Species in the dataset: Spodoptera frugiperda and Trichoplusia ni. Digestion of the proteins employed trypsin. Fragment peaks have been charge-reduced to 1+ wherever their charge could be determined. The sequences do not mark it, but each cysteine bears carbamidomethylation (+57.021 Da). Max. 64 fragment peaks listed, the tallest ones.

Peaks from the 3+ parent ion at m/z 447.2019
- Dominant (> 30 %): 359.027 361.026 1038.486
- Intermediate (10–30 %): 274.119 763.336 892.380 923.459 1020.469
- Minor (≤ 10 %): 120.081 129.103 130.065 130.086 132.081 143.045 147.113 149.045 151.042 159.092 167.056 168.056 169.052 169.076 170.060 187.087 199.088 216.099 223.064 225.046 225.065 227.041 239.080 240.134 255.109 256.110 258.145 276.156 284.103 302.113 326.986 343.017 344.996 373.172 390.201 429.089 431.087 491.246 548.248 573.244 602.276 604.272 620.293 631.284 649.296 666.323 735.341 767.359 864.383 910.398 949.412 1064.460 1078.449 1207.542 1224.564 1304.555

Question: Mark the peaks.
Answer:
147.11,y1 +K
276.16,y2 +E
390.20,y3 +N
491.25,y4 +T
620.29,y5 +E
767.36,y6 +F
923.46,y7 +R
1038.49,y8 +D
1224.56,y9 +W
302.11,b2 +DW
573.24,b4 +DR
129.10,y1-H2O
130.09,y1-NH3
258.15,y2-H2O
373.17,y3-NH3
602.28,y5-H2O
1020.47,y8-H2O
1207.54,y9-NH3
604.27,y9-NH3++
284.10,b2-H2O
274.12,a2
548.25,int DRFE
120.08,Imm-F
159.09,Imm-W

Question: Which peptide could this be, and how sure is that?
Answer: DWDRFETNEK [99%]

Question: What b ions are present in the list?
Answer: b2 and b4.

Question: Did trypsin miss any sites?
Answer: Missed after R4; count 1.

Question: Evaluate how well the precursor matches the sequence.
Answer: Taking 447.2020 as the calculated m/z, the error equals -0.1 ppm.

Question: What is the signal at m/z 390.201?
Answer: m/z 390.201: y3, the last 3 residues (NEK), charge 1+.